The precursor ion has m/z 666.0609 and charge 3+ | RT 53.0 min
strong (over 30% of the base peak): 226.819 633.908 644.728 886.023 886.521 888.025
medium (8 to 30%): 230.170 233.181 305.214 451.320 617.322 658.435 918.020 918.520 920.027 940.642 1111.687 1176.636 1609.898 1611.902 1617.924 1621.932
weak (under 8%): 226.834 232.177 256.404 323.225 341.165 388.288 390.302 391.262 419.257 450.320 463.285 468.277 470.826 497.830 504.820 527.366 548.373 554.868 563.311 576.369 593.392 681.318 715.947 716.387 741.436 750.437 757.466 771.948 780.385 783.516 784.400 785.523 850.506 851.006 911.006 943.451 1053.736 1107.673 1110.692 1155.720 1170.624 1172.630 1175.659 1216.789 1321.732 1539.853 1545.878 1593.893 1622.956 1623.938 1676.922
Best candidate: [TMTpro]-NM[Oxidation]DVYLGK[TMTpro]K[TMTpro]
Match probability: 90%
Formula: C71[13C]21H153N15[15N]6O24S | Error: -1.8 ppm | Intensity explained: 30% | Bonds covered: 7 of 8 | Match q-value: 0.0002 | Neutral mass: 1995.161 Da
Ions assigned: cleaved tag (305.214) | a1 (391.262) | b1 (419.257) | y1 (451.320) | y3 2+ (470.826) | y4 2+ (527.366) | b3-CH4SO (617.322) | precursor-CH4SO 3+ (644.728) | y6 2+ (658.435) | b3 (681.318) | y7 2+ (715.947) | b4-CH4SO (716.387) | b4 (780.385) | y3 (940.642) | b5 (943.451) | y4 (1053.736) | y5 (1216.789)

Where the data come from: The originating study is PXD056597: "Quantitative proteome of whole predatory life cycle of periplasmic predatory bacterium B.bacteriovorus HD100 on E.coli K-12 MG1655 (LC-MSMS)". The sample under study is from Bdellovibrio bacteriovorus HD100. The sample: strain: HD100 and K-12 MG1655; material: cell pellet; genotype: wild type; medium: Ca/HEPES buffer. Cleaved with trypsin. The instrument used was Orbitrap Fusion Lumos.